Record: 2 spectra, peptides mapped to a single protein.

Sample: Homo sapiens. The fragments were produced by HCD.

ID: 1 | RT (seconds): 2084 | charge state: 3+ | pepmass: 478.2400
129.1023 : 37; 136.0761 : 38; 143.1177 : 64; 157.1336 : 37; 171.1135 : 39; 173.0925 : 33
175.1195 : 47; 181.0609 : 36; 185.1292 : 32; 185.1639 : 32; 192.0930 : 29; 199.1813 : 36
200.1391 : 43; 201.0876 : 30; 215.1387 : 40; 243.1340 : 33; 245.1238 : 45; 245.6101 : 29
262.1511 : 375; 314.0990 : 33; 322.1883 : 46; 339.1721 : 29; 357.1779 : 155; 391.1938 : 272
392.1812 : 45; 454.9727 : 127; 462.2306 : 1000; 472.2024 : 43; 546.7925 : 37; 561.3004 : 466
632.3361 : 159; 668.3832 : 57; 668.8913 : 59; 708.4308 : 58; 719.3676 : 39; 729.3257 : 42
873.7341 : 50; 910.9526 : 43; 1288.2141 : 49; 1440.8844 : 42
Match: LENIDESAVAESR (confidence 90%)
Matched peaks:
- y1, 175.1195
- y2, 262.1511
- y3, 391.1938
- y4, 462.2306
- y5, 561.3004
- y6, 632.3361
- y7, 719.3676
- b2, 243.1340
- b3, 357.1779
- y2-NH3, 245.1238
- a2, 215.1387
- AV-CO internal, 143.1177
- AV internal, 171.1135
- AE-CO internal, 173.0925
- AE internal, 201.0876
- ENID internal, 472.2024

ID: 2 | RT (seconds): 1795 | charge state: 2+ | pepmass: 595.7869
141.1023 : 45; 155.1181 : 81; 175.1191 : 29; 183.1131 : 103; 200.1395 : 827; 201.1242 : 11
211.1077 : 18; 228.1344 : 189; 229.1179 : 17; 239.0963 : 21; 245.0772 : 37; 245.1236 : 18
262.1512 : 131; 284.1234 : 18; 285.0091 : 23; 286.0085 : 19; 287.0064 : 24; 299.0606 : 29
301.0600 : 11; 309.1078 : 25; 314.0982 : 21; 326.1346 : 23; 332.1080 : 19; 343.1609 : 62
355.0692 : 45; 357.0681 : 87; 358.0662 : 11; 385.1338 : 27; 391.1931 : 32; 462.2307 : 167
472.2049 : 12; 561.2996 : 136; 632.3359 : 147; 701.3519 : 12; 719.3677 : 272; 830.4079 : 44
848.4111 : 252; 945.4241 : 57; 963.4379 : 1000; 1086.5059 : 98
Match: NIDESAVAESR (confidence 99%)
Matched peaks:
- y1, 175.1191
- y2, 262.1512
- y3, 391.1931
- y4, 462.2307
- y5, 561.2996
- y6, 632.3359
- y7, 719.3677
- y8, 848.4111
- y9, 963.4379
- b2, 228.1344
- b3, 343.1609
- b4, 472.2049
- y2-NH3, 245.1236
- y7-H2O, 701.3519
- y8-H2O, 830.4079
- y9-H2O, 945.4241
- b2-NH3, 211.1077
- b3-NH3, 326.1346
- a2, 200.1395
- ID-CO internal, 201.1242
- ID internal, 229.1179
- DE internal, 245.0772
- DES-H2O internal, 314.0982
- DES internal, 332.1080

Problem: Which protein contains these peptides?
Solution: START domain-containing protein 10 (STARD10, Q9Y365).

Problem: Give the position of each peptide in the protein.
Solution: LENIDESAVAESR (260-272), NIDESAVAESR (262-272).

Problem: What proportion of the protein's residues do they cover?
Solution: A total of 13 of 291 residues (4%).